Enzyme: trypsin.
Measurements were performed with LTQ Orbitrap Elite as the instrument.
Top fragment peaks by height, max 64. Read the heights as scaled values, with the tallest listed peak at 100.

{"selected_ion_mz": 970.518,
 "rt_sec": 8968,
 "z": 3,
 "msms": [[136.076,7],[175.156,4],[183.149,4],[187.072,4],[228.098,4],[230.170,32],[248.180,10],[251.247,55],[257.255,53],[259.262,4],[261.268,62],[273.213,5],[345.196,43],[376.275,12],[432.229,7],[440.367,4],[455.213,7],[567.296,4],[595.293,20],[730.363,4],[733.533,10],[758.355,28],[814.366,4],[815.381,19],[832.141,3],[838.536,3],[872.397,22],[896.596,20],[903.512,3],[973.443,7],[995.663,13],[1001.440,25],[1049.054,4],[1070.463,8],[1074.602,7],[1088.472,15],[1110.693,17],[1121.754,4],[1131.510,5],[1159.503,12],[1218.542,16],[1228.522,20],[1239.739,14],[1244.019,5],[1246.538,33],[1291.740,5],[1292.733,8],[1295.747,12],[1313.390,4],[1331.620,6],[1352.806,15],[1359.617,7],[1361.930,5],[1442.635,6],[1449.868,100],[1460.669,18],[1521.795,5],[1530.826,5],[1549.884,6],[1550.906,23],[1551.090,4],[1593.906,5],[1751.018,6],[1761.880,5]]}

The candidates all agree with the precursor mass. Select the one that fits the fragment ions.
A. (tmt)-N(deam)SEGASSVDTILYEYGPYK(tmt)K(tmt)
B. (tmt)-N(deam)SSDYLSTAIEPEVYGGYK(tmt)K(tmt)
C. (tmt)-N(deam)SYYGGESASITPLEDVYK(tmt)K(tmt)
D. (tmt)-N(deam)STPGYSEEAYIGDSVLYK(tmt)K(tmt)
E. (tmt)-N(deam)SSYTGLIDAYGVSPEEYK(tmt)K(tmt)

(tmt)-N(deam)SYYGGESASITPLEDVYK(tmt)K(tmt), labeled C.

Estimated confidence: very high, 99%
Labelled peaks:
imm. Y: 136.076
int(GE): 187.072
cleaved tag: 230.170
b1+: 345.196
y1+: 376.275
b2+: 432.229
int(PLED): 455.213
a3+: 567.296
b3+: 595.293
a4+: 730.363
y2+: 733.533
b4+: 758.355
b5+: 815.381
b6+: 872.397
y3+: 896.596
a7+: 973.443
y4+: 995.663
b7+: 1001.440
b8-H2O+: 1070.463
b8+: 1088.472
y5+: 1110.693
a9+: 1131.510
b9+: 1159.503
a10+: 1218.542
b10-H2O+: 1228.522
y6+: 1239.739
b10+: 1246.538
y7+: 1352.806
b11+: 1359.617
y8+: 1449.868
b12+: 1460.669
y9+: 1550.906
y11+: 1751.018